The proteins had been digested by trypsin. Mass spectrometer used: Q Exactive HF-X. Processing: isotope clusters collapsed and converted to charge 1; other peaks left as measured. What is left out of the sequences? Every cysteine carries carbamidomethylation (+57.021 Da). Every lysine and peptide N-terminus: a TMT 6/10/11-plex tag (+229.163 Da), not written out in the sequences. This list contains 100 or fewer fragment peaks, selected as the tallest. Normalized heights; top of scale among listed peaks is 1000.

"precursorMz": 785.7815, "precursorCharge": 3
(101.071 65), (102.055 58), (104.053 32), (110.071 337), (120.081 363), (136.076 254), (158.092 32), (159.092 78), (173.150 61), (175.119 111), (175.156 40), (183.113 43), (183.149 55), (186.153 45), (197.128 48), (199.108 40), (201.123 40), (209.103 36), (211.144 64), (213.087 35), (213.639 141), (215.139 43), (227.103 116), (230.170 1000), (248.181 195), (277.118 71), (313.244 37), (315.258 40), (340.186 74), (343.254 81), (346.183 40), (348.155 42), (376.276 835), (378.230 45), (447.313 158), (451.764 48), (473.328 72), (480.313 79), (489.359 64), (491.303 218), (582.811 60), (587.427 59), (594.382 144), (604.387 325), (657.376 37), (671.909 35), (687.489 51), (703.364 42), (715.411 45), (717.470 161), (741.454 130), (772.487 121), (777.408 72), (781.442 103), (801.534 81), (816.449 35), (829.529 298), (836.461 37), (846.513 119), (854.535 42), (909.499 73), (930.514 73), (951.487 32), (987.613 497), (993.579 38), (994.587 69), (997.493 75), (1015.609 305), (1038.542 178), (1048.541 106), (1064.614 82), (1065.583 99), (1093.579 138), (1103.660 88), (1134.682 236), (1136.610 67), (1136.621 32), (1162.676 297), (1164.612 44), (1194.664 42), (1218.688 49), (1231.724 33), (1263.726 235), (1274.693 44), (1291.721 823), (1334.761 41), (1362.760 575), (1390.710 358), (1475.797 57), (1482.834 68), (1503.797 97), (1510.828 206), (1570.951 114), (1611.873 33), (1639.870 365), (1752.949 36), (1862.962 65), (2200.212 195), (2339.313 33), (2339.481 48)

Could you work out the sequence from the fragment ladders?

The neutral mass calculated from the precursor m/z 785.7815 and charge 3+ is 2354.323 Da.

y series, read from the C-terminus, starting from water plus a proton (19.018):
y1 376.276: +357.258 = K(+229.16)
y2 491.303: +115.027 = D
y3 604.387: +113.084 = L/I
y4 717.470: +113.083 = L/I
y5 846.513: +129.043 = E
y6 993.579: +147.066 = F
y7 1064.614: +71.035 = A
Gap between the last y ion and the whole peptide (MH+): 1290.72 = a stretch that the mass alone does not identify

Here is the b series, read from the N-terminus and starting from a proton (1.007):
b1 587.427: +586.420 = K(+229.16) with the terminal +229.16
b3 829.529: +242.102 = possibly N + Q (order not shown)
b4 1015.609: +186.080 = W
b5 1162.676: +147.067 = F
b6 1291.721: +129.045 = E
b7 1362.760: +71.039 = A

Sequence with mass gaps: K[242.102 Da]WFEAFELLDK. L stands for leucine or isoleucine, which have the same mass.

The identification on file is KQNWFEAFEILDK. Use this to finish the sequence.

- QN: calculated 242.102, observed 242.102
The whole peptide comes to 2354.324 Da, against 2354.323 measured.

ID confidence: 99%
Fragment ions: {"376.276": "y1", "491.303": "y2", "604.387": "y3", "717.470": "y4", "846.513": "y5", "993.579": "y6", "1064.614": "y7", "587.427": "b1", "829.529": "b3", "1015.609": "b4", "1162.676": "b5", "1291.721": "b6", "1362.760": "b7", "1274.693": "b6-NH3", "687.489": "a2", "801.534": "a3", "987.613": "a4", "1134.682": "a5", "1263.726": "a6", "1334.761": "a7", "348.155": "int(FEA)", "101.071": "imm Q", "102.055": "imm E", "120.081": "imm F", "159.092": "imm W", "230.170": "whole tag"}